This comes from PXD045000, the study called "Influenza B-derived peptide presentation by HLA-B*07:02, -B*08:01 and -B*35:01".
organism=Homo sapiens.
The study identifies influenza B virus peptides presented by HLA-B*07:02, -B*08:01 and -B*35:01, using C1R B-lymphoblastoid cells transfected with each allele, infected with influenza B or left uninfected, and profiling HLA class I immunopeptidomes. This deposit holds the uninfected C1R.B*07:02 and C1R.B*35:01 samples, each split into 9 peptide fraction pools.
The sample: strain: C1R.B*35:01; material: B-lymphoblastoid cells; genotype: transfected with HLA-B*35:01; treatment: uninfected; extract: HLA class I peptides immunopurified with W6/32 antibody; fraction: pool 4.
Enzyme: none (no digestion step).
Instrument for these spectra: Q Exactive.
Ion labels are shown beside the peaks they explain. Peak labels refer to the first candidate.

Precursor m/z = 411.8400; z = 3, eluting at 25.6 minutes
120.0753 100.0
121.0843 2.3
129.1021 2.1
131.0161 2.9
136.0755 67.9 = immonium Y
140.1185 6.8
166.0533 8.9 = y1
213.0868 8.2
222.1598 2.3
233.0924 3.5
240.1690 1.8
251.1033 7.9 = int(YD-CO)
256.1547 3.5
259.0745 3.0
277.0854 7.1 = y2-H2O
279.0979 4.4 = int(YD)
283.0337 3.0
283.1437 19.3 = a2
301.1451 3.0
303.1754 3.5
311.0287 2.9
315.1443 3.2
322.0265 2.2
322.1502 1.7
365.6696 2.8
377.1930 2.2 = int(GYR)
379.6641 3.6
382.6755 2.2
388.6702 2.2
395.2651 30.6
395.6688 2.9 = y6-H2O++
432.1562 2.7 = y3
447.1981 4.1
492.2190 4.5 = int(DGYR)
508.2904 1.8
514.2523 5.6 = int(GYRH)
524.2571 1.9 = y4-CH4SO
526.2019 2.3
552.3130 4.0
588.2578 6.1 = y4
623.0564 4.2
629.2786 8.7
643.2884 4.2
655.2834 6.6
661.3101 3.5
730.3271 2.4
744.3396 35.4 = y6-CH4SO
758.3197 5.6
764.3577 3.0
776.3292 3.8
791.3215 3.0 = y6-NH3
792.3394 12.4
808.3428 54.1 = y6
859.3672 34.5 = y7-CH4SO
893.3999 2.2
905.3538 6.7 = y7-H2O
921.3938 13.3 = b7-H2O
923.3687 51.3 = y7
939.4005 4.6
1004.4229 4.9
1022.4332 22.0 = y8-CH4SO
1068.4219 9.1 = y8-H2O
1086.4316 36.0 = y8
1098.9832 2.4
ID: FYDGYRHEM(+15.99), 99%
Molecular formula: C55H72N14O17S
Theoretical neutral mass: 1232.4921 Da
Mass error: +4.9 ppm
Intensity explained: 59%
Bonds covered: 6 of 8
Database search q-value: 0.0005
Protein: 6-phosphogluconate dehydrogenase, decarboxylating (PGD, P52209)